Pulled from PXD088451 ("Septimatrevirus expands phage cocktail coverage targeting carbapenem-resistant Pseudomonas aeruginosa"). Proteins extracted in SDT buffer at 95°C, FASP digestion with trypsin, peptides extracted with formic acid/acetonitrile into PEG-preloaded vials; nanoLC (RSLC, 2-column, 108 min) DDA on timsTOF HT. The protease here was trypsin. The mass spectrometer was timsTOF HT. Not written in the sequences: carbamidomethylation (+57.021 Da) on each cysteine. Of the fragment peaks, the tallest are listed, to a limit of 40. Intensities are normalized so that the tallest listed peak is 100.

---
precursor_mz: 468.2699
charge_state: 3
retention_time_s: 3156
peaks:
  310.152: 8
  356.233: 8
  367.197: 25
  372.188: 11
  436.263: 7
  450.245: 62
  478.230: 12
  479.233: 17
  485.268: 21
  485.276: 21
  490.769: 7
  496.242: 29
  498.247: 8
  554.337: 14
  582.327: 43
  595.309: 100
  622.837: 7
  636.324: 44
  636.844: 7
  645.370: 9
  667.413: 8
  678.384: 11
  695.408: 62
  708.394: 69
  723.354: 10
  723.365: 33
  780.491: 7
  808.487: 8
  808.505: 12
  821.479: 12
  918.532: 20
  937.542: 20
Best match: LNKEPLLVEYGK (firm, 99%)
Chemical formula: C65H107N15O19
Precursor error: +0.8 ppm
Matched intensity: 62%
Bond coverage: 8 of 11
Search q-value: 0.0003
Identified fragments: b3+ = 356.233, y3+ = 367.197, internal-NKE = 372.188, y4-H2O+ = 478.230, b4+ = 485.268, y4+ = 496.242, b5+ = 582.327, y5+ = 595.309, y11-NH3++ = 636.844, y11++ = 645.370, a6+ = 667.413, b6-NH3+ = 678.384, b6+ = 695.408, y6+ = 708.394, b7+ = 808.487, y7+ = 821.479, y8+ = 918.532